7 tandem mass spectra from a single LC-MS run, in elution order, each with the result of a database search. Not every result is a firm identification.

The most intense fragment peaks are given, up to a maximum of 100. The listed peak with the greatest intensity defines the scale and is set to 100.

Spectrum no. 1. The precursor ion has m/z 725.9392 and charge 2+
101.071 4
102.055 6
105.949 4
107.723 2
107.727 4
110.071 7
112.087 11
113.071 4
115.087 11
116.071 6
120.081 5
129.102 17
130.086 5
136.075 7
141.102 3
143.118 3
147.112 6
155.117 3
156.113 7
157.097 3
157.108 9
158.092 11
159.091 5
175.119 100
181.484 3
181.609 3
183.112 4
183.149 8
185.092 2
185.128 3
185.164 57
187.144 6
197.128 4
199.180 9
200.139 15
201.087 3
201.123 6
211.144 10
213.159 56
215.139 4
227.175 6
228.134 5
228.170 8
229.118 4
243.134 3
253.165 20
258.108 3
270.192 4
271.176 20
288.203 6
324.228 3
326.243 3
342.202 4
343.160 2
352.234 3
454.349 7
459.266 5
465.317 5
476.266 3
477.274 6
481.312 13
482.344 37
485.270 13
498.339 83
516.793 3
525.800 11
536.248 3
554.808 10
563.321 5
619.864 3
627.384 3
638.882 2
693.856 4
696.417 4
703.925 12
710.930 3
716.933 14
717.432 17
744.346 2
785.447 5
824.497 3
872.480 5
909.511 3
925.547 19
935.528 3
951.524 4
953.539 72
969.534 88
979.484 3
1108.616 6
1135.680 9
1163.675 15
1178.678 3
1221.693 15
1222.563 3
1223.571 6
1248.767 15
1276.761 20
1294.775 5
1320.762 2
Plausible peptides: unidentified
Neutral mass: 1449.864 Da

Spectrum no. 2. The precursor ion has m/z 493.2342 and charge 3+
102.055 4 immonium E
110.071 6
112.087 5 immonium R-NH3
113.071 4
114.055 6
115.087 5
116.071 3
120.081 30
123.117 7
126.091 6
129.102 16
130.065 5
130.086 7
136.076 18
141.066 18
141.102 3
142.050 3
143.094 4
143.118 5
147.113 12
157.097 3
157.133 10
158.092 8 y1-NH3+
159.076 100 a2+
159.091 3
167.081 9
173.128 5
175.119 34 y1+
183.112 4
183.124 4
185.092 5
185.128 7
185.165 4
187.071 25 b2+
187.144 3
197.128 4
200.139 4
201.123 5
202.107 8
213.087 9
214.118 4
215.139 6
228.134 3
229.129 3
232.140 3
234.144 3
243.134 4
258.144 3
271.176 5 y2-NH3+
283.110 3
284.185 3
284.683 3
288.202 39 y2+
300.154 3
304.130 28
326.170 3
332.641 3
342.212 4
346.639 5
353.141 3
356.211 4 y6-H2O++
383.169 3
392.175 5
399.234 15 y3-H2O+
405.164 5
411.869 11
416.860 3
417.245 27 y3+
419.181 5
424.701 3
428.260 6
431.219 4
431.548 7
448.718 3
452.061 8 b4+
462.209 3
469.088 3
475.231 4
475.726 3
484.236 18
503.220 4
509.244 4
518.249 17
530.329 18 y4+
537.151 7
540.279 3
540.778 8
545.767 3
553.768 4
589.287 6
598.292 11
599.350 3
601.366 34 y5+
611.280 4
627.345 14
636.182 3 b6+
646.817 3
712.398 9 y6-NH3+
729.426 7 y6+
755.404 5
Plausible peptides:
1. DAPDIALQAIELR plus an iron(III) ion in place of three protons (+52.911 Da), site not determined (confidence 90%)
Taxon: Methanothermobacter thermautotrophicus; Neutral mass: 1476.681 Da

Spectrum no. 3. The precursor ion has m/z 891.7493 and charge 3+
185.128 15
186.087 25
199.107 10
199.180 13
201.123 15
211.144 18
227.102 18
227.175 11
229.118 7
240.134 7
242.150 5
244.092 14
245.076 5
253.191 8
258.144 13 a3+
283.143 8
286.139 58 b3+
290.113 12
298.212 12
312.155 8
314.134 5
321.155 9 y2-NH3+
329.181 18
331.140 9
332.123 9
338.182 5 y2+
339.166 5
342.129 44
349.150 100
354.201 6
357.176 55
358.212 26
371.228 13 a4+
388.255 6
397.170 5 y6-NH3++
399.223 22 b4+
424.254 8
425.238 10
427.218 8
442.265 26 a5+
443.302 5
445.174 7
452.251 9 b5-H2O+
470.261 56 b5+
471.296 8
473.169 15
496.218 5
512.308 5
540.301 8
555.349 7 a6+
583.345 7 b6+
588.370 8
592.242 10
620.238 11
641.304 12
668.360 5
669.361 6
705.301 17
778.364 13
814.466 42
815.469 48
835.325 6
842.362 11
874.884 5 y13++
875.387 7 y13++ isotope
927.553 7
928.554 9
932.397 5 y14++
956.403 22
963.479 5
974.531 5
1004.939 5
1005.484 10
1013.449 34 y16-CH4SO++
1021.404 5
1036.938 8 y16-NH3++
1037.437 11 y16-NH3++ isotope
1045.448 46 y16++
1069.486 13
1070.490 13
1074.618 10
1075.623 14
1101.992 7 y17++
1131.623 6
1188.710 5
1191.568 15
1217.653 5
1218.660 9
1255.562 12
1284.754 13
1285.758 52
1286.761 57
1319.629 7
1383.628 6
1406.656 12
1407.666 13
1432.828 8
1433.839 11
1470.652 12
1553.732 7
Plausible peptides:
1. GDIIAIPEDM(+15.99)YSQWINHGFMYR at M+1 (confidence 50%)
2. GDIIAIPEDMYSQWINHGFM(+15.99)YR at M+1 (confidence 30%)
3. something unlisted (confidence 20%)
The fragments leave the site open.
Neutral mass: 2672.226 Da (M+1 peak)

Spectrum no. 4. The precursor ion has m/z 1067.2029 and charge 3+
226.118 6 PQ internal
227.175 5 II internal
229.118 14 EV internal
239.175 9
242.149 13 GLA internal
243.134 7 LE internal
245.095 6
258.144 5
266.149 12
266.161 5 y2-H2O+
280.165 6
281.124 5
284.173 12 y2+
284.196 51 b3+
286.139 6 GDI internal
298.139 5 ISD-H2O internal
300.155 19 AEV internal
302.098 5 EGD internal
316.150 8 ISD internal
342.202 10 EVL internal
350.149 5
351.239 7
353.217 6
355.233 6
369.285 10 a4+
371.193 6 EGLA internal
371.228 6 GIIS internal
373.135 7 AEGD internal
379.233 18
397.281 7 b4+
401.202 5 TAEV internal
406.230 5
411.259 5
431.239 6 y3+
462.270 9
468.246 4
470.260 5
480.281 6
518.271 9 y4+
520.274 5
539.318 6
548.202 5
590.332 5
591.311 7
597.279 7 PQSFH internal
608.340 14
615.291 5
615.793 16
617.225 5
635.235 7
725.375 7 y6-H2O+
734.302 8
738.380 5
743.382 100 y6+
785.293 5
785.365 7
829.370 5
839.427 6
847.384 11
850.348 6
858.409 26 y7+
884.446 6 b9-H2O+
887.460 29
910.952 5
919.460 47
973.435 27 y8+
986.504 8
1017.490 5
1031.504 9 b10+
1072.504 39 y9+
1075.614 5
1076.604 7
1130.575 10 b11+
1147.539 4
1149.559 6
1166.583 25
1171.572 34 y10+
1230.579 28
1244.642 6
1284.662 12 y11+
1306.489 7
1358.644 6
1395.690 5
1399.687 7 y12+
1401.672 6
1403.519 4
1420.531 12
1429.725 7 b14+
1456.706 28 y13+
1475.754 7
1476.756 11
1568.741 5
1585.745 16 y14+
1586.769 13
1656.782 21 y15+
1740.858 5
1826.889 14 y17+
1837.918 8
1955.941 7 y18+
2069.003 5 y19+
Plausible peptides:
1. LGIISDMTAEVLEGLAEGDIVVDDPQSFHK at M+1 (confidence 99%)
Molecular formula: C140H224N34O49S; Bonds covered: 20 of 29; Taxon: Acetivibrio thermocellus; Neutral mass: 3198.587 Da (M+1 peak); Order not shown by the fragments: L1-I3, S5-E10, P25-Q26, H29-K30

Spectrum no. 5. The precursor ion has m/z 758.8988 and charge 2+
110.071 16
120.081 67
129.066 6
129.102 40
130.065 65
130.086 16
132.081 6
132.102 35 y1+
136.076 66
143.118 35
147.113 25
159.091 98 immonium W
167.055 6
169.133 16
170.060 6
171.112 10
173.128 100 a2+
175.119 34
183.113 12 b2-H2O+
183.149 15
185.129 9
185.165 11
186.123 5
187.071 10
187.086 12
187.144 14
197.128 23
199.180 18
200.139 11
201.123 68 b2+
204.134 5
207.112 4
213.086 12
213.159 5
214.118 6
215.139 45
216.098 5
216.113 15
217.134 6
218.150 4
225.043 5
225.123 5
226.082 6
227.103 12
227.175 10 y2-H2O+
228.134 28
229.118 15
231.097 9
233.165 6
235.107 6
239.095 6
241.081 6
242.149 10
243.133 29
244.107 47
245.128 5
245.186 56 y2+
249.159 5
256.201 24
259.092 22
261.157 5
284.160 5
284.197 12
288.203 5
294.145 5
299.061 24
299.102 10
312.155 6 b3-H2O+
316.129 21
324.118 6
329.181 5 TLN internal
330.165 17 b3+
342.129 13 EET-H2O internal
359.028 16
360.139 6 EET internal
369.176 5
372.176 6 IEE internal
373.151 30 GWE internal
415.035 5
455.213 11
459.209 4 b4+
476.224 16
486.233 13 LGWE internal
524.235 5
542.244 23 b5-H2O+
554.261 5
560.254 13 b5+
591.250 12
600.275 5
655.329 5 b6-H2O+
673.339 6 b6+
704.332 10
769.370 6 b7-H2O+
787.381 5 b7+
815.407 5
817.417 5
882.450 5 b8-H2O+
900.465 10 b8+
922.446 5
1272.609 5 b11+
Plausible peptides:
1. SIEETLNLGWELL (confidence 99%)
Molecular formula: C69H109N15O23; Bonds covered: 9 of 12; Neutral mass: 1515.783 Da; Order not shown by the fragments: S1-I2, G9-E11

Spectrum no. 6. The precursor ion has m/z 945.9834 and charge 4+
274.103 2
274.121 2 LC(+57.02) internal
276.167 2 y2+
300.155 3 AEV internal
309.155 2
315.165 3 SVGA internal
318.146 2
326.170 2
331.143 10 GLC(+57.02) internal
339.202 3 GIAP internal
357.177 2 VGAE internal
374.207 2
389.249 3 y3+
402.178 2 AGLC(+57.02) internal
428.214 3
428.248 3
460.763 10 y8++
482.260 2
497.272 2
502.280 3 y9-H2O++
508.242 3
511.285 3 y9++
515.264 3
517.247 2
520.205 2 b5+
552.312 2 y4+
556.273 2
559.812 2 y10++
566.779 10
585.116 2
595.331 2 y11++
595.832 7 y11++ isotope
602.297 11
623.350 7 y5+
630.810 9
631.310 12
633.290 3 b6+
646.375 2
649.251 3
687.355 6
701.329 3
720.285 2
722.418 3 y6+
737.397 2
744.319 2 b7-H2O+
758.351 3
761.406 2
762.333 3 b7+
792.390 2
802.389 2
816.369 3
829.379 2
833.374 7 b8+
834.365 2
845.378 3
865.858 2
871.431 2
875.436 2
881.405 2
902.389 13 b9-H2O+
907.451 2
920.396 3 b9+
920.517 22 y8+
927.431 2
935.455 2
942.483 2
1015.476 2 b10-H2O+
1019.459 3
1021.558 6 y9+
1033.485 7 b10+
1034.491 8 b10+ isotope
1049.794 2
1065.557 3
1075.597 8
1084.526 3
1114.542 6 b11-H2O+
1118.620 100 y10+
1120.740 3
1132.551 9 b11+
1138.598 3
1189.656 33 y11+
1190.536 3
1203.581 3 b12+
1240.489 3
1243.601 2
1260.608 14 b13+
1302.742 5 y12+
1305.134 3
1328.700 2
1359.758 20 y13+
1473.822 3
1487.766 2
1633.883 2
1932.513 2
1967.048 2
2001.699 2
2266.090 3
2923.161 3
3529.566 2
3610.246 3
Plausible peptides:
1. ISGDM(+15.99)LEASLVAGLC(+57.02)SVGAEVAC(+57.02)LGIAPTPTVAYLTR at M+2 (confidence 99%)
Molecular formula: C163H272N42O54S3; Bonds covered: 20 of 36; Taxon: Acetivibrio thermocellus; Neutral mass: 3779.904 Da (M+2 peak); Order not shown by the fragments: I1-M5, L14-L24, P30-T31, T36-R37

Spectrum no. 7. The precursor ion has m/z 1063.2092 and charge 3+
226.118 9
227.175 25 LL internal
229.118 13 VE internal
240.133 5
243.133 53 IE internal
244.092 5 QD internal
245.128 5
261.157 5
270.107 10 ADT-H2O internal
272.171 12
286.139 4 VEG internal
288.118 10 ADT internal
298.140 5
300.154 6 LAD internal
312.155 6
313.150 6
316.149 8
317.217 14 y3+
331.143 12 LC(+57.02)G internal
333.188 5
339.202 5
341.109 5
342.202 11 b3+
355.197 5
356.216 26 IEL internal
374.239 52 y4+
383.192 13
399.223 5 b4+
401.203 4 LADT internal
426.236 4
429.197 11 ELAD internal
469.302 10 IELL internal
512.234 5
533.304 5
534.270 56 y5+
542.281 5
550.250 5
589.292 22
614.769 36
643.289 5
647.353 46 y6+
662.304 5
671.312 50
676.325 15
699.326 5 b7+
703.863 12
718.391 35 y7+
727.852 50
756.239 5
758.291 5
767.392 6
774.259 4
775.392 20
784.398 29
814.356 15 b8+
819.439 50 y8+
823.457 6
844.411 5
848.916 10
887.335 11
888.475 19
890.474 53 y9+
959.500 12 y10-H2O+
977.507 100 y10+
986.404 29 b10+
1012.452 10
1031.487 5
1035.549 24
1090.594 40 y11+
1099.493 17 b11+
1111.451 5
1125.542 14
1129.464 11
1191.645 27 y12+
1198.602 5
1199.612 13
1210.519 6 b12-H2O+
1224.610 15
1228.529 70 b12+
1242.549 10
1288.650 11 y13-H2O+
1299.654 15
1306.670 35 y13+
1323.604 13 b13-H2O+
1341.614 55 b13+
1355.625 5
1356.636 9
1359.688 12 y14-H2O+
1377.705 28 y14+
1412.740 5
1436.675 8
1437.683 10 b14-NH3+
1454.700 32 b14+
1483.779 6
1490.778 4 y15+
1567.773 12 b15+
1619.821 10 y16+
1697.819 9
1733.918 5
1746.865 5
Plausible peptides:
1. IVEGN(+0.98)GQDGDIELLLELADTISATALC(+57.02)GLGK at M+1 (confidence 85%)
2. something unlisted (confidence 15%)
Molecular formula: C136H228N34O51S; Bonds covered: 23 of 30; Taxon: Acetivibrio thermocellus; Neutral mass: 3186.606 Da (M+1 peak); Order not shown by the fragments: I1-E3, N5-Q7, G9-D10, L29-K31

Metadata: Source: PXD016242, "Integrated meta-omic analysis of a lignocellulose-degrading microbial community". Sample conditions: organism: SEM1b microbial consortium (Ruminiclostridium thermocellum, Coprothermobacter proteolyticus, Methanothermobacter thermautotrophicus and others); material: cells from culture; medium: spruce cellulose medium; time: 18 h. The protein sample was treated with trypsin for digestion. For these measurements the instrument was Q Exactive and fragmentation was done by HCD.